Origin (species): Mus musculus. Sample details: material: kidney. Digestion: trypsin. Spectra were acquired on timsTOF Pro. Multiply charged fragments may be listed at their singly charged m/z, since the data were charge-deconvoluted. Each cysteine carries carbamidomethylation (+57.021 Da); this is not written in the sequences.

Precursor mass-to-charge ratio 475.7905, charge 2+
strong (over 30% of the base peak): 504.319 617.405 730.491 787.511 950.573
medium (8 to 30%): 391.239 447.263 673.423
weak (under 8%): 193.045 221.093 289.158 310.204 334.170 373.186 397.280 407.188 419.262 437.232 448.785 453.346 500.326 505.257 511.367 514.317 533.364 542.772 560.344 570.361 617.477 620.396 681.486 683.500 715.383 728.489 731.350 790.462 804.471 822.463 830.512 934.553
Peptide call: YGLLILMK
Chance of being right: 75%
Alternative assignments: YGLLIMLK (confidence 25%)
Measured neutral mass: 949.566 Da
Ion assignments for the first candidate:
ion	m/z
b2	221.09
b3	334.17
y3	391.24
GLLI internal	397.28
a4	419.26
b4	447.26
LLIL internal	453.35
y4	504.32
b5	560.34
y5	617.41
b6	673.42
y6	730.49
y7	787.51
b7	804.47
parent	950.57